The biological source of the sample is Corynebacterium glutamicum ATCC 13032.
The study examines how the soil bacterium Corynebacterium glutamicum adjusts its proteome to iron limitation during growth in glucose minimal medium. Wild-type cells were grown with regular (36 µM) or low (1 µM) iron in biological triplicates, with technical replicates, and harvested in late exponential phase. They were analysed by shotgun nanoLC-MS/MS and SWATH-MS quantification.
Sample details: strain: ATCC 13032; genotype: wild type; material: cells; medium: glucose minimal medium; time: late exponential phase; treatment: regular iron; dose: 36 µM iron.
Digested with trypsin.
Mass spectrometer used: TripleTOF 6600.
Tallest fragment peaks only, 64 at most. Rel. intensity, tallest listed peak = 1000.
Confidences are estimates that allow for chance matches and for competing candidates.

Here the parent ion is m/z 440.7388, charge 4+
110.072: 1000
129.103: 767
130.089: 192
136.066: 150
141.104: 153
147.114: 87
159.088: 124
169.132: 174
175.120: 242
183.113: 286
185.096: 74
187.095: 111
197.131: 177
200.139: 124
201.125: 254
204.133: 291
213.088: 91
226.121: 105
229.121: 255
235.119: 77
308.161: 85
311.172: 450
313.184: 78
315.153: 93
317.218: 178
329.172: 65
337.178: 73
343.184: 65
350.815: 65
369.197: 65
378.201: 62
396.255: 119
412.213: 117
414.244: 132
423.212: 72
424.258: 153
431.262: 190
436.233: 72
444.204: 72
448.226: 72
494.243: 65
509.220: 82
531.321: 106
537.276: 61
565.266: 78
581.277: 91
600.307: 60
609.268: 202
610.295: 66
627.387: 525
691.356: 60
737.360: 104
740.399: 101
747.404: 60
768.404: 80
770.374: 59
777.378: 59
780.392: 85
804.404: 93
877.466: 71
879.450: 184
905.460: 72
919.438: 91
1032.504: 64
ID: IDPAKDADGLHPVNLGK (confidence 0.90)
Modifications: none
Monoisotopic mass: 1758.9264 Da
Precursor error: -0.2 ppm
Matched intensity: 46%
Protein: Bifunctional protein FolD (folD, Q8NSM0)
Neutral mass: 1758.926 Da
What each peak is: immonium H at 110.072 | y1-H2O at 129.103 | y1 at 147.114 | a2 at 201.125 | y2 at 204.133 | b2 at 229.121 | b3-H2O at 308.161 | internal PVN at 311.172 | y3 at 317.218 | internal PVNL at 424.258 | y4 at 431.262 | prec-H2O^4 at 436.233 | y6 at 627.387 | y7-NH3 at 747.404